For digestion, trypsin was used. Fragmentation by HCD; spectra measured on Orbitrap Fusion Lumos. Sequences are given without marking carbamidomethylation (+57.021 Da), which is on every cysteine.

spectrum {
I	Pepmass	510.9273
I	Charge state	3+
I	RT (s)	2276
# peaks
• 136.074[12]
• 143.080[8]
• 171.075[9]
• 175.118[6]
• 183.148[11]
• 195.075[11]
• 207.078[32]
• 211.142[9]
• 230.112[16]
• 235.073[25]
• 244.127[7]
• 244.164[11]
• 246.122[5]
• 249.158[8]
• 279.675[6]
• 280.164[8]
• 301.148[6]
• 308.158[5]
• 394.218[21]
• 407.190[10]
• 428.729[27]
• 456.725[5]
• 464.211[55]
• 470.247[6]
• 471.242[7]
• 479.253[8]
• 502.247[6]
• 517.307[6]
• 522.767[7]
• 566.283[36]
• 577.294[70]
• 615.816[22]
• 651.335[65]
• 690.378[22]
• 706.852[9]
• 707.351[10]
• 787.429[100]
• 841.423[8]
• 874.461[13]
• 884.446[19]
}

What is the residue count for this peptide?
13 residues.

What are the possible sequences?
TQAVSWANDNLRR (99%)

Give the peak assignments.
y1 = 175.118, b2 = 230.112, y4++ = 279.675, b3 = 301.148, y8++ = 522.767, y9++ = 566.283, y10++ = 615.816, y11++ = 651.335, y12-NH3++ = 706.852, y12-NH3++ isotope = 707.351, y7-NH3 = 841.423

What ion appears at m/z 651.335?
The m/z 651.335 peak is y11++, meaning the last 11 residues (AVSWANDNLRR), charge 2+.